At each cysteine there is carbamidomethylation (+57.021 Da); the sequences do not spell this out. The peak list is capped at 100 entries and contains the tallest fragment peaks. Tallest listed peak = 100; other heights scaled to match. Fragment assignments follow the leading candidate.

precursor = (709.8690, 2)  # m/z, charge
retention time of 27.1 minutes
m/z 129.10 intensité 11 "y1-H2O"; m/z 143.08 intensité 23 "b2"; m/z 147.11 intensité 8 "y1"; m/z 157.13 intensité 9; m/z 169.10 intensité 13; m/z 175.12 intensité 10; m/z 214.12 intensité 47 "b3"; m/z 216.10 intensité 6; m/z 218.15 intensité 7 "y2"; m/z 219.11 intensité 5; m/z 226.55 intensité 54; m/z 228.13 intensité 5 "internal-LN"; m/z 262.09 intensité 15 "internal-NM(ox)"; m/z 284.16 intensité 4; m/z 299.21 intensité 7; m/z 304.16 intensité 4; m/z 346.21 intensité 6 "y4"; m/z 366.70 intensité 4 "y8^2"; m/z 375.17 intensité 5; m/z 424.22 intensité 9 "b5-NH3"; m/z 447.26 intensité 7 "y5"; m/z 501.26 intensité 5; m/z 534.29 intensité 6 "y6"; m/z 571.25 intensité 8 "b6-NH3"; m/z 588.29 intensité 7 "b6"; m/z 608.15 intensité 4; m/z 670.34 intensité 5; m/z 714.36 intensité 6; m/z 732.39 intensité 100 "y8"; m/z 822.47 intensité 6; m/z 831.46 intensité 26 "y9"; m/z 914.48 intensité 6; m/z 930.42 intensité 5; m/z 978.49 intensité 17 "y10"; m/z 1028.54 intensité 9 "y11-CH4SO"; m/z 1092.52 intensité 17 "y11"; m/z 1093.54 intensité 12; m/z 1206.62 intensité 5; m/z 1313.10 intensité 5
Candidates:
1. AAALNM(ox)VPTSTGAAK (0.99)
Mods: oxidation on M6; Molecular formula: C59H103N17O21S; Mass error: -0.0 ppm; Intensity explained: 65%; Bond coverage: 11 of 14; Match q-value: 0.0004; Order not fixed by the main ion series: P8-T9, G12-A13

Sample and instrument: Recorded for this sample: material: tomb wall material. The digestion used trypsin. Run on Orbitrap Exploris 480.